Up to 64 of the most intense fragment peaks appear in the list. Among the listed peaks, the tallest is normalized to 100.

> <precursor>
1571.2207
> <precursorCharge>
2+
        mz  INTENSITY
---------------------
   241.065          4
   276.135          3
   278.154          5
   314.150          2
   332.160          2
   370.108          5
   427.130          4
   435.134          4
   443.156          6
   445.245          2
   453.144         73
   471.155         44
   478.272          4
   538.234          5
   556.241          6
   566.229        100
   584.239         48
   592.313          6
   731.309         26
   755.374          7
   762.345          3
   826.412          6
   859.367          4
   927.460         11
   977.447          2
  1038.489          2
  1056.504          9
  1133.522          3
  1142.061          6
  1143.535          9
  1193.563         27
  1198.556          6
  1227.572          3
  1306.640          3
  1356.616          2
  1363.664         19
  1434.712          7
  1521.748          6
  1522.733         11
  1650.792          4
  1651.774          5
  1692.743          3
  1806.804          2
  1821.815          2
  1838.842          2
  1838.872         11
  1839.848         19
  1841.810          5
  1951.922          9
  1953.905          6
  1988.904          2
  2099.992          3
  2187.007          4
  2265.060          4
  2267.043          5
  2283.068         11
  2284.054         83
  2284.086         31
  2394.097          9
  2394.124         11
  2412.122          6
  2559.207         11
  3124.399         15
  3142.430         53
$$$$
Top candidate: C(pyrocam)PETLFQPSFIGMESAGIHETAYNSIMK [0.75]
Measured neutral mass: 3140.427 Da
Fragment annotation: 566.229 b5-H2O, 453.144 b4-H2O, 584.239 b5, 471.155 b4, 1193.563 y10, 731.309 b6, 1363.664 y12, 2283.068 y21, 927.460 y8, 1056.504 y9, 2394.097 y22-NH3, 1951.922 y18, 755.374 y6, 1434.712 y13, 826.412 y7, 556.241 a5, 1521.748 y14, 592.313 y5, 278.154 y2, 370.108 b3, 478.272 y4, 2265.060 y21-H2O, 241.065 b2, 859.367 b7, 1650.792 y15, 276.135 internal FQ, 1133.522 y21-NH3(2+), 1306.640 y11, 1821.815 y17-NH3, 332.160 internal PSF, 445.245 internal PSFI, 1838.842 y17, 1038.489 y9-H2O, 314.150 internal PSF-H2O

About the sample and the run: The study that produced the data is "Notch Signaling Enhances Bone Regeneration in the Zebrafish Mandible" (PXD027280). Taxon: Danio rerio. Recorded for this sample: material: regenerating mandible tissue. Peptides were produced with trypsin as the protease. Spectra from Q Exactive HF. Fragments with a clear isotope pattern were recalculated as singly charged ions.